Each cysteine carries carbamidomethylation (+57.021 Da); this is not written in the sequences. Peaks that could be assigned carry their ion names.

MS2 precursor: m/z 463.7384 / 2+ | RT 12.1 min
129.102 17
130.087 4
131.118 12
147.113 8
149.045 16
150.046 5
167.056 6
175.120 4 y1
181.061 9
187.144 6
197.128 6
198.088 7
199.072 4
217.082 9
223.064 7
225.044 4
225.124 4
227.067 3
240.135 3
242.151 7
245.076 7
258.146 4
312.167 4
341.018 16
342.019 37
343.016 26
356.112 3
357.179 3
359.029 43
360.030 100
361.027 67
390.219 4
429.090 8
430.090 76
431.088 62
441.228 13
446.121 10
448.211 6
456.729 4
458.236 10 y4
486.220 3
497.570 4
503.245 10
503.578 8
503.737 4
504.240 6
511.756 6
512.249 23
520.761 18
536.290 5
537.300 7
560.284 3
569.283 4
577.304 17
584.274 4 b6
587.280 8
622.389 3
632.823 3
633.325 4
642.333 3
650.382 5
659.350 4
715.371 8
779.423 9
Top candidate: QVPGSDPAR
Conf.: high
PTMs: none
Calculated mass: 925.4617 Da
Intensity explained: 2%
Bond coverage: 3 of 8
Protein: Melanoma-associated antigen 10 (MAGEA10, P43363)
Residues: 285-293
Protein's organism: Homo sapiens
Measured neutral mass: 925.462 Da

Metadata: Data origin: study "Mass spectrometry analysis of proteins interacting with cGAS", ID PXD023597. Species: Homo sapiens. Conditions of this sample: strain: HEK293A; material: cell lysate immunoprecipitate; extract: S-protein agarose pull-down, SDS-PAGE gel slices, trypsin digest. The digest was prepared with trypsin. Fragmentation by HCD; spectra measured on LTQ Orbitrap Elite.